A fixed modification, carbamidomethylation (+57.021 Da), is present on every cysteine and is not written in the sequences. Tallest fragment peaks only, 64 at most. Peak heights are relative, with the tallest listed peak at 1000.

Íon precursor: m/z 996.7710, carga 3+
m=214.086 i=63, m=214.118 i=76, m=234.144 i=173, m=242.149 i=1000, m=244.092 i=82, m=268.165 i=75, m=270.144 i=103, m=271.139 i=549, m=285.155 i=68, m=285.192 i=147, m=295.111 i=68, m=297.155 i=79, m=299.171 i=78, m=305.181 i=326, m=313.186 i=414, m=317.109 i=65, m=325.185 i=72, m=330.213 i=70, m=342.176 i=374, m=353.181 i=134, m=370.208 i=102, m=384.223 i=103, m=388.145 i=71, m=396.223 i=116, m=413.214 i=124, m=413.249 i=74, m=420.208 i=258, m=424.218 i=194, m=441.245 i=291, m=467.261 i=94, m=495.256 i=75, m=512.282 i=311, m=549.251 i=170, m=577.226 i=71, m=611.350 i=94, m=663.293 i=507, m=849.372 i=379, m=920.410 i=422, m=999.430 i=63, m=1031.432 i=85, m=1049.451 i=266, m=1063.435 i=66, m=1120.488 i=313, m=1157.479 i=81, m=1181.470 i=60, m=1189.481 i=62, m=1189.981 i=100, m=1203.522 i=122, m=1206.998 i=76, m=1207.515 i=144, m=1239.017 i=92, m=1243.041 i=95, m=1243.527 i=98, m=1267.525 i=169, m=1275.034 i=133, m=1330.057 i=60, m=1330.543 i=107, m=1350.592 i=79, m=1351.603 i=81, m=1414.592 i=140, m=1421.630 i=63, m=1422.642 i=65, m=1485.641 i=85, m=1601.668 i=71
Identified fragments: 234.144 is y2 +SK, 305.181 is y3 +A, 420.208 is y4 +D, 549.251 is y5 +E, 663.293 is y6 +N, 849.372 is y7 +W, 920.410 is y8 +A, 1049.451 is y9 +E, 1120.488 is y10 +A, 1267.525 is y11 +M[Oxidation], 1414.592 is y12 +F, 1485.641 is y13 +A, 1031.432 is y18++, 1189.481 is y21++ +NSD, 1239.017 is y22++ +V, 242.149 is b3 +AVA, 313.186 is b4 +A, 441.245 is b5 +Q, 512.282 is b6 +A, 611.350 is b7 +V, 1203.522 is y11-CH4SO, 1350.592 is y12-CH4SO, 1421.630 is y13-CH4SO, 999.430 is y18-CH4SO++, 1157.479 is y21-CH4SO++, 1330.057 is y24-NH3++, 424.218 is b5-NH3, 495.256 is b6-NH3, 285.192 is a4, 413.249 is a5, 214.118 is int VN, 244.092 is int NE, 271.139 is int AAQ, 285.155 is int AVN, 295.111 is int FM[Oxidation], 299.171 is int QAV, 317.109 is int NSD, 342.176 is int AAQA, 370.208 is int VAAQ, 388.145 is int NSDA, 413.214 is int QAVN, 1189.981 is y21++ isotope, 1351.603 is y12-CH4SO isotope, 1422.642 is y13-CH4SO isotope
Leading candidate: AVAAQAVNSDAKDM[Oxidation]DAFM[Oxidation]AEAWNEDASK [99%]
Molecular formula: C124H190N34O48S2
Calculated monoisotopic mass: 2987.2913 Da
Explained intensity: 82%
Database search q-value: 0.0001
Protein match: Elongation factor Ts (tsf, C7GBS4)
Position in protein: 95-122

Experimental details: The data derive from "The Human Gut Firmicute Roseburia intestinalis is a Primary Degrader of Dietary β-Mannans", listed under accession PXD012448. This sample is of Roseburia intestinalis L1-82 origin. Sample conditions: strain: L1-82; genome: PRJNA30005; medium: YCFA with 0.5% glucose; time: mid-exponential phase. Protease for the digest: trypsin. The instrument in this experiment was Q Exactive; ions were fragmented by HCD.